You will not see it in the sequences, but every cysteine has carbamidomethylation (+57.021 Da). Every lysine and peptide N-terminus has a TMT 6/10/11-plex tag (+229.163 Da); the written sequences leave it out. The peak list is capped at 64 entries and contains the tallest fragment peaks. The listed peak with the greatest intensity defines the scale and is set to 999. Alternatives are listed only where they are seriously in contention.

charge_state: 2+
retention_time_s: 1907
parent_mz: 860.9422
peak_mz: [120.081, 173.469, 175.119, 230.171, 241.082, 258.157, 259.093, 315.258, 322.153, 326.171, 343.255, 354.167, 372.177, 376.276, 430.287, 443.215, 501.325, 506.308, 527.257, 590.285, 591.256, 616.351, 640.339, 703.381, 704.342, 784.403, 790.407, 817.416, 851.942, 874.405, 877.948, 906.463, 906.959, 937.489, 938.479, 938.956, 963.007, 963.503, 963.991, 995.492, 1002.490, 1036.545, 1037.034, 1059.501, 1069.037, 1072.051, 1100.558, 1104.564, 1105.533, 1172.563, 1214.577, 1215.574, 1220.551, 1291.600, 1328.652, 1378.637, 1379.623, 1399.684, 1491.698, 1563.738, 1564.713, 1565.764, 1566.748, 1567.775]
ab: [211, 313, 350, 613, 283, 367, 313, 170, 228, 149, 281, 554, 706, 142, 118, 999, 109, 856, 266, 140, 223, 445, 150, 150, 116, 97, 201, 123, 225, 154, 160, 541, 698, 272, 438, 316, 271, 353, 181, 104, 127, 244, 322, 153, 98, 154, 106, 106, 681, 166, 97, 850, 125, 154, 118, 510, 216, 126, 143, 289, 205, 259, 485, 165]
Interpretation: LSADSSFYDIAFR, secure
Calculated monoisotopic mass: 1719.8671 Da
Cleavages seen: 12 of 12
From protein: Peptidase C1A papain C-terminal domain-containing protein (CHLRE_17g697300v5, A0A2K3CNP0)
Location: 1796-1808
Protein's organism: Chlamydomonas reinhardtii
Residues the ladder does not order: none
Fragment annotation:
| m/z | ion |
|---|---|
| 120.081 | F immonium |
| 175.119 | y1 |
| 230.171 | tag ion |
| 315.258 | a1 |
| 343.255 | b1 |
| 430.287 | b2 |
| 501.325 | b3 |
| 506.308 | y4 |
| 616.351 | b4 |
| 703.381 | b5 |
| 784.403 | y6 |
| 790.407 | b6 |
| 851.942 | precursor-H2O²⁺ |
| 937.489 | b7 |
| 1100.558 | b8 |
| 1105.533 | y9 |
| 1215.574 | b9 |
| 1220.551 | y10 |
| 1291.600 | y11 |
| 1328.652 | b10 |
| 1378.637 | y12 |
| 1399.684 | b11 |

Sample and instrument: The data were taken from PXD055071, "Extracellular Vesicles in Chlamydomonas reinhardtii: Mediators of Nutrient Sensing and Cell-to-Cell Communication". The sample was taken from Chlamydomonas reinhardtii. The sample: material: extracellular vesicles from culture medium. Proteins were cut into peptides with trypsin. The spectra come from Orbitrap Fusion, and fragmentation was by HCD.